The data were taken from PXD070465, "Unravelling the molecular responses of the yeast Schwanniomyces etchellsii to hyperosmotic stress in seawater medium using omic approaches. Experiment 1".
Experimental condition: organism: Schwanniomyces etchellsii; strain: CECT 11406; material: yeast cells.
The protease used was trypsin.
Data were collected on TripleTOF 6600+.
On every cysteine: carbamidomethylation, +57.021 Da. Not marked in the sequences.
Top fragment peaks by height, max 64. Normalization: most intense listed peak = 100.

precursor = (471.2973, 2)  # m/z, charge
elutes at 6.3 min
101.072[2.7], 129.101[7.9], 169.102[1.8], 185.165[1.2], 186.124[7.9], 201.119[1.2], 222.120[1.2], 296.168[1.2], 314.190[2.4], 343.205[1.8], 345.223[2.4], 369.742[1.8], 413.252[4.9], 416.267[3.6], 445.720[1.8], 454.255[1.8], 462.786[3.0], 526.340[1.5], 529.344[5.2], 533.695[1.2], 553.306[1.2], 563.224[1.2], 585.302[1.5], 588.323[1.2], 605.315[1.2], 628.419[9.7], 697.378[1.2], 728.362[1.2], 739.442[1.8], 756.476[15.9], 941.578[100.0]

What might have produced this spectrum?
GKQVIAVAR, 99%

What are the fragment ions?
{"immonium Q": 101.072, "b2": 186.124, "b3-H2O": 296.168, "y3": 345.223, "b4": 413.252, "y4": 416.267, "precursor-NH3++": 462.786, "b5": 526.340, "y5": 529.344, "y6": 628.419, "y7-NH3": 739.442, "y7": 756.476}